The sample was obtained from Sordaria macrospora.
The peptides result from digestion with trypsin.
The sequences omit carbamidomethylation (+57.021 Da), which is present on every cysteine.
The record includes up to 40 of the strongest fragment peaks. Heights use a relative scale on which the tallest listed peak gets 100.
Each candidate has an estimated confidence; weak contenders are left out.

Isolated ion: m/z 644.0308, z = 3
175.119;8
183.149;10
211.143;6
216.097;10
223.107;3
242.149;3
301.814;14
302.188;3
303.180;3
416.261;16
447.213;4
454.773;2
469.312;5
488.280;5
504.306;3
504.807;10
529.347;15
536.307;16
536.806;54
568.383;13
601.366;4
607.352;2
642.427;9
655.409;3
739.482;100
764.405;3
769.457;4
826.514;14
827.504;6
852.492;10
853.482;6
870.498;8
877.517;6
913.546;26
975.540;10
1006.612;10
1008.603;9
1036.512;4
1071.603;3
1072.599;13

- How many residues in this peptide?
  It contains 18 residues.

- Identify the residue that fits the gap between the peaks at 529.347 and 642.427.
  Gap 113.080: leucine or isoleucine (L/I), residue mass 113.084.

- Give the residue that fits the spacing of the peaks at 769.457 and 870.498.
  The gap equals 101.041 and corresponds to threonine (T), which has a residue mass of 101.048.

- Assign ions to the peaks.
  175.119  y(1)
303.180  y(2)
416.261  y(3)
529.347  y(4)
642.427  y(5)
739.482  y(6)
826.514  y(7)
913.546  y(8)
469.312  b(4)
568.383  b(5)
655.409  b(6)
769.457  b(8)
870.498  b(9)
852.492  b(9)-H2O
853.482  b(9)-NH3
183.149  PL-CO internal
211.143  PL internal
216.097  GGT internal
242.149  QI internal

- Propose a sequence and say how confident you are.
  KQIVVSGGTM[Oxidation]SSPLILQR (prob. 99%)

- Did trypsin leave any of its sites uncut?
  Missed sites: 1, after K1.

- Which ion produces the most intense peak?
  The peak at m/z 739.482 belongs to y(6), i.e. the last 6 residues (PLILQR), charge 1+.

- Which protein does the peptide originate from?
  Glucose-methanol-choline oxidoreductase N-terminal domain-containing protein (SMACR_06860, A0A8S8Z9Q7), residues 262 to 279.